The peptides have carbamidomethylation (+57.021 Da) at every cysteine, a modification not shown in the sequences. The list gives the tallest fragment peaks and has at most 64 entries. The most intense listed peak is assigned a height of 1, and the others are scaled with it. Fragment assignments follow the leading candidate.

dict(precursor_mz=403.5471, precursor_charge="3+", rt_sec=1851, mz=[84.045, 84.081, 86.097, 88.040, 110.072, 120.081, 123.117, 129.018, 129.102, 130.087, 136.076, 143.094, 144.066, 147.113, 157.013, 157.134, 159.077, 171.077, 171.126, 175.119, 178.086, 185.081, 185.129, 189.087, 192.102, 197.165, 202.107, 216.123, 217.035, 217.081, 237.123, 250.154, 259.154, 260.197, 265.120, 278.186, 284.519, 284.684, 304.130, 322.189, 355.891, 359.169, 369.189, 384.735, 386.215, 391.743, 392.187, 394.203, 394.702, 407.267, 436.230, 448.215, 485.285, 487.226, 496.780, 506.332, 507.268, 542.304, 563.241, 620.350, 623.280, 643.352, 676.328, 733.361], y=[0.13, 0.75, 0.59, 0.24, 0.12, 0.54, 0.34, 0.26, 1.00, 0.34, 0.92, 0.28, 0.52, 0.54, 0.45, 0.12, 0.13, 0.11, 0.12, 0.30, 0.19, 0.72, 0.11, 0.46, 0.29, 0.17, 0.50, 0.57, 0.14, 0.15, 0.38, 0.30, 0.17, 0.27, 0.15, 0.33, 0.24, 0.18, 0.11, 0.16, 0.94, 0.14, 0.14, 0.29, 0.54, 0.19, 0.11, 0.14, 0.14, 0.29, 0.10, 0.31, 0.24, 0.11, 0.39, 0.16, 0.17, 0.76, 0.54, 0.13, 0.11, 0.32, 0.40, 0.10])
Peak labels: 84.045 is immonium Q-17; 84.081 is immonium K-17; 86.097 is immonium L/I; 88.040 is a1; 120.081 is immonium F; 129.102 is y1-18; 130.087 is y1-17; 147.113 is y1; 189.087 is a2; 217.081 is b2; 260.197 is y2; 407.267 is y3; 496.780 is y8^2; 506.332 is y4
Interpretation: DTSRN[+0.9840]QVFLK
Match confidence: uncertain, 50%
Close rivals: DTSRNQ[+0.9840]VFLK (outside chance, 30%); none of these (outside chance, 20%)
The site of the modification is ambiguous.

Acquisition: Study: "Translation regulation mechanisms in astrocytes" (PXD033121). Sample species: Mus musculus. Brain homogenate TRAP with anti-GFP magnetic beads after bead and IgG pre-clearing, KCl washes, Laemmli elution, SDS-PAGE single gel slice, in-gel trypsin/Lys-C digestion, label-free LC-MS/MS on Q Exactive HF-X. Proteins were digested with trypsin. The peptide ions were fragmented by HCD.